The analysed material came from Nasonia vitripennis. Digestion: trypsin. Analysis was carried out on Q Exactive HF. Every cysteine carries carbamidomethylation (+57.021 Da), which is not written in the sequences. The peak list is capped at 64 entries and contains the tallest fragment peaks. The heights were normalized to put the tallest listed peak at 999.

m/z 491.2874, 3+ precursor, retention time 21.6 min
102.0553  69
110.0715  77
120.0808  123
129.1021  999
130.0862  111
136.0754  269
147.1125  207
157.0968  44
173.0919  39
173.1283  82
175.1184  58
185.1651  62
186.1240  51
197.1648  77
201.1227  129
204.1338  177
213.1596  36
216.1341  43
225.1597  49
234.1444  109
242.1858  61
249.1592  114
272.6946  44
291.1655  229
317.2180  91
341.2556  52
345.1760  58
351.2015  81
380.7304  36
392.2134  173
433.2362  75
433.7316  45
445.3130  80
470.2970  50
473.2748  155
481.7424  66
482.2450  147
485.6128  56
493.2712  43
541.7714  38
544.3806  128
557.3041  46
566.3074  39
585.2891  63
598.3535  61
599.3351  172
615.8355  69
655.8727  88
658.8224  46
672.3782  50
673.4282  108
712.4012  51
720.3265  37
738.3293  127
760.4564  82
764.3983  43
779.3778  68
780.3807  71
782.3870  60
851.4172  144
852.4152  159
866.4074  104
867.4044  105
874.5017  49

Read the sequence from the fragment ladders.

Neutral mass 1470.840 Da (precursor m/z 491.2874, 3+).

The y series is read from the C-terminus and starts from water plus a proton (19.018):
y1 147.1125: +128.0947 = K
y2 204.1338: +57.0213 = G
y3 317.2180: +113.0842 = L/I
y4 445.3130: +128.0950 = K
y5 544.3806: +99.0676 = V
y6 673.4282: +129.0476 = E
y7 760.4564: +87.0282 = S
y8 874.5017: +114.0453 = N
Beyond the last y ion, up to the whole peptide (MH+): 597.35 = a gap, not read here

b series, N-terminal residue first, counted from a proton (1.007):
b2 242.1858: +241.1785 = a gap (could be K + L/I, in either order)
b3 341.2556: +99.0698 = V
b4 470.2970: +129.0414 = E
b5 598.3535: +128.0565 = Q
b6 712.4012: +114.0477 = N

Partial sequence: <241.1785>VEQNSEVKLGK. L stands for leucine or isoleucine, which have the same mass.

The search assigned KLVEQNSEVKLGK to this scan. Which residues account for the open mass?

241.1785 = KL (calculated 241.179)
Its calculated mass is 1470.841 Da, and the precursor gives 1470.840.

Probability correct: 0.99
Identified fragments:
mz,ion
102.06,imm E
129.10,y1-H2O
130.09,y1-NH3
147.11,y1
186.12,y2-H2O
204.13,y2
225.16,b2-NH3
242.19,b2
272.69,y5^2+
291.17,b5-NH3^2+
317.22,y3
341.26,b3
380.73,y7^2+
445.31,y4
470.30,b4
485.61,parent-NH3^3+
493.27,y9-NH3^2+
544.38,y5
557.30,y10-H2O^2+
566.31,y10^2+
598.35,b5
615.84,y11^2+
672.38,y12^2+
673.43,y6
712.40,b6
760.46,y7
874.50,y8